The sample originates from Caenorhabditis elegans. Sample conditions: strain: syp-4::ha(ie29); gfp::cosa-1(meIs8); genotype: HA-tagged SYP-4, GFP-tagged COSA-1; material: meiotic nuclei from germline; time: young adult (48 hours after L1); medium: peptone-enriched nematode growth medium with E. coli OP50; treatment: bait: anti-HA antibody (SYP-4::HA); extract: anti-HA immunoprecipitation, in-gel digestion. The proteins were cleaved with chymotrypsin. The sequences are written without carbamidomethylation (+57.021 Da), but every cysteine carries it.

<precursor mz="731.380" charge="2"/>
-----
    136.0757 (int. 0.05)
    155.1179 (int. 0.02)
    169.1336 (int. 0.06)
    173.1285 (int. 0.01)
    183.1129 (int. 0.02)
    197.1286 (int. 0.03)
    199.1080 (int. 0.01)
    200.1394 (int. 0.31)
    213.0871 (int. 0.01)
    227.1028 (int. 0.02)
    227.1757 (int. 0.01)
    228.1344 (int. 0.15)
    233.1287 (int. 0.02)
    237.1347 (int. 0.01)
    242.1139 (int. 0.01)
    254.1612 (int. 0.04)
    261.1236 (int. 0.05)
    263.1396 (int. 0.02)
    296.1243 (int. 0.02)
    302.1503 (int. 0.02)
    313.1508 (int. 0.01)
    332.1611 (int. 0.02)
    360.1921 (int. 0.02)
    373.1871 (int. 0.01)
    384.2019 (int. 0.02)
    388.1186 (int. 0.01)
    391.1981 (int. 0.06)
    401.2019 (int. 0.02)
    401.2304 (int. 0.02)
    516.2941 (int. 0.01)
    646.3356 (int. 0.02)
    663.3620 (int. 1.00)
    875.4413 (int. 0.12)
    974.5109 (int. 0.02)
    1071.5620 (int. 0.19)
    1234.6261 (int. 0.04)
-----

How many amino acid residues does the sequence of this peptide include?
Residues: 12.

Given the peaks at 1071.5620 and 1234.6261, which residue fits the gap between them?
The step is 163.0641; tyrosine (Y) has residue mass 163.0633 and matches it.

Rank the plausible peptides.
NIYPVPDPRFPF
Confidence: 0.99

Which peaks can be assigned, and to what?
y5: 663.3620
a2: 200.1394
y9: 1071.5620
b2: 228.1344
y7: 875.4413
int. PV-CO: 169.1336
b3: 391.1981
Y immonium: 136.0757
int. YP: 261.1236
y10: 1234.6261
int. PR: 254.1612
int. PV: 197.1286
y5-NH3: 646.3356
y2: 263.1396
int. YPV: 360.1921
int. PRF: 401.2304
y8: 974.5109
int. YP-CO: 233.1287
int. PD: 213.0871
b3-H2O: 373.1871

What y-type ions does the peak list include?
y2, y5, y7, y8, y9 and y10.

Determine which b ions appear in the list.
b2 and b3.

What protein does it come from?
L-2-hydroxyglutarate dehydrogenase, mitochondrial (Y45G12B.3, Q9N4Z0), residues 269 to 280; it is shared, with other genes numbering 1.